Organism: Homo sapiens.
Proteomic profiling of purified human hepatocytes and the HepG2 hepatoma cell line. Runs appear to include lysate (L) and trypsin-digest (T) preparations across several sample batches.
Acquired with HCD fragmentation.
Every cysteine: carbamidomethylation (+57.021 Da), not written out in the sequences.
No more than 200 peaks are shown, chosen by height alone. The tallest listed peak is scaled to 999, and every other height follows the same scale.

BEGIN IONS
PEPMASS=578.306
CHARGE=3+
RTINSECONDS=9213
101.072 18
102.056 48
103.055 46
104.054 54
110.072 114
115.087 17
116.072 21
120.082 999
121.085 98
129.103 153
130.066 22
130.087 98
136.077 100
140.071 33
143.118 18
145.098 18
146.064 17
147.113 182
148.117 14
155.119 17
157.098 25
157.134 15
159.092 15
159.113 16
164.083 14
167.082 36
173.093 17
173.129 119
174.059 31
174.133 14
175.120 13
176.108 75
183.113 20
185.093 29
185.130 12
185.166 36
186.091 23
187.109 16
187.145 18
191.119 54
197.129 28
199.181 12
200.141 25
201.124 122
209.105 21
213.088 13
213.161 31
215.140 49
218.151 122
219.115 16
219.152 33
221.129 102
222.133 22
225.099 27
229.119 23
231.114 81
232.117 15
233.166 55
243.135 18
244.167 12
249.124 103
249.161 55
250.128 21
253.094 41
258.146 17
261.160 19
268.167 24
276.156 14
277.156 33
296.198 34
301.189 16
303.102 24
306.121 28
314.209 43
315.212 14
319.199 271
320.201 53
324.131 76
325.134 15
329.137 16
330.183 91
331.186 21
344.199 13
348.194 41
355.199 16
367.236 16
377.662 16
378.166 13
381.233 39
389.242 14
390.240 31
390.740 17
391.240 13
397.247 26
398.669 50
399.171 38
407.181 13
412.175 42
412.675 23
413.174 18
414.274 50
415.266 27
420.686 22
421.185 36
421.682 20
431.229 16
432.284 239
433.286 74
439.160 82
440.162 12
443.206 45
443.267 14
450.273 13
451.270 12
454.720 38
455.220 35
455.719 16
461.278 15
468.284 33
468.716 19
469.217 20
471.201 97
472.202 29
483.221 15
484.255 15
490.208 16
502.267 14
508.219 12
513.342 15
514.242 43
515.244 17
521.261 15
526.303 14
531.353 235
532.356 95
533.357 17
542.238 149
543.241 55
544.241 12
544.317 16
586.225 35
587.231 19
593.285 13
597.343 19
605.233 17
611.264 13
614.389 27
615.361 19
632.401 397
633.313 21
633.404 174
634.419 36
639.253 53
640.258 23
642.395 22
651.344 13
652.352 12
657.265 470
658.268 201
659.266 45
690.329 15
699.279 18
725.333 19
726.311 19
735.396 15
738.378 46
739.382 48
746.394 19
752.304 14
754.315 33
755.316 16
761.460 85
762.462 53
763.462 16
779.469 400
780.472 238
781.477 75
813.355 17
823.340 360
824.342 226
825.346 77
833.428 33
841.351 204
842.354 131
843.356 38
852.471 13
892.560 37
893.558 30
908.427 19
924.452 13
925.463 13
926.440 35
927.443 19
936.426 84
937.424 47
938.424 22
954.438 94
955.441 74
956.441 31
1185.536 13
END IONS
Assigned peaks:
147.11 y1
218.15 y2
319.20 y3
432.28 y4
531.35 y5
632.40 y6
779.47 y7
390.24 y7²⁺
892.56 y8
219.12 b2
471.20 b4
542.24 b5
657.27 b6
329.14 b6²⁺
754.32 b7
377.66 b7²⁺
841.35 b8
954.44 b9
129.10 y1-H2O
130.09 y1-NH3
200.14 y2-H2O
201.12 y2-NH3
301.19 y3-H2O
414.27 y4-H2O
513.34 y5-H2O
614.39 y6-H2O
761.46 y7-H2O
381.23 y7-H2O²⁺
639.25 b6-H2O
823.34 b8-H2O
412.18 b8-H2O²⁺
936.43 b9-H2O
468.72 b9-H2O²⁺
191.12 a2
443.21 a4
514.24 a5
813.36 a8
926.44 a9
145.10 TA-CO internal
157.10 PS-CO internal
167.08 PS-H2O internal
173.09 TA internal
185.09 PS internal
185.17 VL-CO internal
187.15 LT-CO internal
197.13 LT-H2O internal
209.11 HA internal
213.09 DP internal
213.16 VL internal
215.14 LT internal
221.13 FT-CO internal
225.10 DH-CO internal
231.11 FT-H2O internal
233.17 IF-CO internal
249.12 FT internal
253.09 DH internal
261.16 IF internal
296.20 TVL-H2O internal
314.21 TVL internal
324.13 DHA internal
330.18 SIF-H2O internal
348.19 SIF internal
421.19 HADP internal
439.16 DHAD internal
461.28 IFTV internal
110.07 Imm-H
120.08 Imm-F
121.09 Imm-F isotope
148.12 y1 isotope
219.15 y2 isotope
222.13 FT-CO internal isotope
232.12 FT-H2O internal isotope
250.13 FT internal isotope
315.21 TVL internal isotope
320.20 y3 isotope
325.13 DHA internal isotope
331.19 SIF-H2O internal isotope
378.17 b7²⁺ isotope
390.74 y7²⁺ isotope
391.24 y7²⁺ 2nd isotope
412.68 b8-H2O²⁺ isotope
413.17 b8-H2O²⁺ 2nd isotope
433.29 y4 isotope
440.16 DHAD internal isotope
469.22 b9-H2O²⁺ isotope
472.20 b4 isotope
515.24 a5 isotope
532.36 y5 isotope
533.36 y5 2nd isotope
543.24 b5 isotope
544.24 b5 2nd isotope
633.40 y6 isotope
640.26 b6-H2O isotope
658.27 b6 isotope
659.27 b6 2nd isotope
755.32 b7 isotope
762.46 y7-H2O isotope
763.46 y7-H2O 2nd isotope
780.47 y7 isotope
781.48 y7 2nd isotope
824.34 b8-H2O isotope
825.35 b8-H2O 2nd isotope
842.35 b8 isotope
843.36 b8 2nd isotope
893.56 y8 isotope
927.44 a9 isotope
937.42 b9-H2O isotope
938.42 b9-H2O 2nd isotope
955.44 b9 isotope
956.44 b9 2nd isotope
Top candidate: AFDHADPSIFTVLTAK
Chance of being right: 0.99
Next best: -
Modified residues: none
Formula: C80H121N19O24
Theoretical neutral mass: 1731.8832 Da
Backbone bonds with an ion: 13 of 15
Organism: Homo sapiens
Measured neutral mass: 1731.896 Da
Residues the ladder does not order: A1-F2, D3-H4